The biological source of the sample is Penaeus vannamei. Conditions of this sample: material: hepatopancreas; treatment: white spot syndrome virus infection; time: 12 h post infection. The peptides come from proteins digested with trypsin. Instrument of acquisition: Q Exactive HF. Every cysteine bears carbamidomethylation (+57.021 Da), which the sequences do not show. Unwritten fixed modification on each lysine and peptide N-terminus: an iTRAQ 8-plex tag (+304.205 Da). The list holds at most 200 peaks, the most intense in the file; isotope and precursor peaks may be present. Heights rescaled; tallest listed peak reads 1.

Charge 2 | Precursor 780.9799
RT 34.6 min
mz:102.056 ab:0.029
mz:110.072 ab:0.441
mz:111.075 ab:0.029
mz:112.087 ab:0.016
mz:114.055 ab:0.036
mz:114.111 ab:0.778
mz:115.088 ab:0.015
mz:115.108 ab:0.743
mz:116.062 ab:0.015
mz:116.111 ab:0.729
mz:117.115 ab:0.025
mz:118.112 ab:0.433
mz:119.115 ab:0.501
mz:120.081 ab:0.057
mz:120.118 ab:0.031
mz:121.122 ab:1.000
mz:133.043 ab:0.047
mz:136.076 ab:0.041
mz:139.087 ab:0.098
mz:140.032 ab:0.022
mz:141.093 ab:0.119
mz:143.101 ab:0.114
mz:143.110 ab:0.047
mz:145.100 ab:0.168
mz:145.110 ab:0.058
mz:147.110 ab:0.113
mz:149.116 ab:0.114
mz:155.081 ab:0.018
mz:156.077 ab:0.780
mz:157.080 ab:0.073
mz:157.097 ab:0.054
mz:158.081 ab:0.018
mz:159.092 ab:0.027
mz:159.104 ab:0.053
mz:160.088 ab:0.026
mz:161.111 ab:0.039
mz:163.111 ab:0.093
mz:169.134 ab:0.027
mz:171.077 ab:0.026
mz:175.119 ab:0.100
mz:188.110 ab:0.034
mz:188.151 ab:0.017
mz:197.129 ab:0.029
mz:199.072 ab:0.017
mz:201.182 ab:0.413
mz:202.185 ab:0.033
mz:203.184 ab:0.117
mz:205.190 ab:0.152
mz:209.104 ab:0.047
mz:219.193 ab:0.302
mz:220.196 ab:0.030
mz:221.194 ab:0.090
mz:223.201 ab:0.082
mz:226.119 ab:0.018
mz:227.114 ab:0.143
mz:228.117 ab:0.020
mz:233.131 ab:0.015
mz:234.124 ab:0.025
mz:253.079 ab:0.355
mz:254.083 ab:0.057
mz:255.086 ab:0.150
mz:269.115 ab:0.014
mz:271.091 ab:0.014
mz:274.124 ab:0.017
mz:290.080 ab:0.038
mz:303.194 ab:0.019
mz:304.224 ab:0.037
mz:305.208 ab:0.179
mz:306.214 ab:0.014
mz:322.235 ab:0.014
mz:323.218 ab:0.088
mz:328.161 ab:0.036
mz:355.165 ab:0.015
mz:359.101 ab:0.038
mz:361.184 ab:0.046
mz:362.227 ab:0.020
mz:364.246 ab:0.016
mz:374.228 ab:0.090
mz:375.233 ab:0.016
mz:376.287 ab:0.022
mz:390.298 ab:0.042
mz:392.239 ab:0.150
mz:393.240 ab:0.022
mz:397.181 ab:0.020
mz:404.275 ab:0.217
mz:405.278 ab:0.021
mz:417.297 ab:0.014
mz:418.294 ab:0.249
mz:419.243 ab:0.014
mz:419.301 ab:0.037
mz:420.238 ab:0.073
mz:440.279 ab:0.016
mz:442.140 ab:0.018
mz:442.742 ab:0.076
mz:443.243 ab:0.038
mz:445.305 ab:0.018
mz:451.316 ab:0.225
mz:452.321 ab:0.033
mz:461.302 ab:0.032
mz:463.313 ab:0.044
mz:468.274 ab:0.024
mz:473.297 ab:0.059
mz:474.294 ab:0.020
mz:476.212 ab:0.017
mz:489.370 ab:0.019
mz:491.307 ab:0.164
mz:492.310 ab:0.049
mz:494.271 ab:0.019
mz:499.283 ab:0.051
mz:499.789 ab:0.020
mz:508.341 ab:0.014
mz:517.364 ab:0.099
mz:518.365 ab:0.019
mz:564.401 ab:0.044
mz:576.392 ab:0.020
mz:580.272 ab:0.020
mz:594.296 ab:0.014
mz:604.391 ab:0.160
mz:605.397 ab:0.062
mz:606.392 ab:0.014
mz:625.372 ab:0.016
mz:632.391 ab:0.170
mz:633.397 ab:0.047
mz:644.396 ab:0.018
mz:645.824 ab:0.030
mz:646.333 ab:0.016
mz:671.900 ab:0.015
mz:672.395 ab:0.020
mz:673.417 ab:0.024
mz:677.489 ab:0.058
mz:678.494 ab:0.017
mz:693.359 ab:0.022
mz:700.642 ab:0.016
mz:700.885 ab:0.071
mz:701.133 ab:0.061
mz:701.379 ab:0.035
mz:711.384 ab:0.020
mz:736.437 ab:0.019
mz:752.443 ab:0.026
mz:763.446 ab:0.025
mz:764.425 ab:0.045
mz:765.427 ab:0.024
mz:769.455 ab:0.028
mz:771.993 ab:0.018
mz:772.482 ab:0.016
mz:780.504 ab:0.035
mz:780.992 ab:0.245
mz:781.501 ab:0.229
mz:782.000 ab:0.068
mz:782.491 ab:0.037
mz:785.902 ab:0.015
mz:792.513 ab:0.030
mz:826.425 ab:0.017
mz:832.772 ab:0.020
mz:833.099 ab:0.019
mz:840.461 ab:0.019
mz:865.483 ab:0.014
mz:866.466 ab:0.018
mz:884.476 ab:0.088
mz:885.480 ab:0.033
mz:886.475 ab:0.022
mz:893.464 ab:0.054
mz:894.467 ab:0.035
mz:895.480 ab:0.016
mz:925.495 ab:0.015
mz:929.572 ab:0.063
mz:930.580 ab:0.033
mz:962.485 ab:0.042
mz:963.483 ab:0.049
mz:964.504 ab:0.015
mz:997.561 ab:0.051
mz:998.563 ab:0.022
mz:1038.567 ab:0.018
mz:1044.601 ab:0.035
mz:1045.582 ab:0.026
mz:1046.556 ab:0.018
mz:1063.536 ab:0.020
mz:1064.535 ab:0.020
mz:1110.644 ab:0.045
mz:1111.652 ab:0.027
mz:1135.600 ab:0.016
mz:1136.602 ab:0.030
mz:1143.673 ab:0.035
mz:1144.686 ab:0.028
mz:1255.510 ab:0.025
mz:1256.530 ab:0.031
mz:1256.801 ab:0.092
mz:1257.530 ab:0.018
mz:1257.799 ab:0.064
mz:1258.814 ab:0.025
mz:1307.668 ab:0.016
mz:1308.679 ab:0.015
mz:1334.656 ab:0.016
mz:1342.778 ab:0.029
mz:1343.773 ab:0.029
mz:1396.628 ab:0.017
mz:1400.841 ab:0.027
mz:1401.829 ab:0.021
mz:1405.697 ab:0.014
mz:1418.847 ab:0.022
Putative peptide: LVDHDLIK - 99%
Precursor mass error: -2.8 ppm | Matched intensity: 44% | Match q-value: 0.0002 | Protein match: protein-glutamine gamma-glutamyltransferase (A8QL63) | Protein's organism: Penaeus vannamei | Observed mass: 1559.945 Da | Order taken from the database: none
Assignments: 451.316 y1; 564.401 y2; 677.489 y3; 792.513 y4; 929.572 y5; 1044.601 y6; 1143.673 y7; 418.294 b1; 517.364 b2; 632.391 b3; 769.455 b4; 884.476 b5; 442.742 b5^2+; 997.561 b6; 499.283 b6^2+; 1110.644 b7; 866.466 b5-18; 390.298 a1; 489.370 a2; 604.391 a3; 110.072 imm. H; 114.111 reporter ion; 115.108 reporter ion; 116.111 reporter ion; 117.115 reporter ion; 118.112 reporter ion; 119.115 reporter ion; 120.118 reporter ion; 121.122 reporter ion; 111.075 imm. H isotope; 419.301 b1 isotope; 443.243 b5^2+ isotope; 452.321 y1 isotope; 499.789 b6^2+ isotope; 518.365 b2 isotope; 605.397 a3 isotope; 633.397 b3 isotope; 678.494 y3 isotope; 885.480 b5 isotope; 886.475 b5 2nd isotope; 930.580 y5 isotope; 998.563 b6 isotope; 1111.652 b7 isotope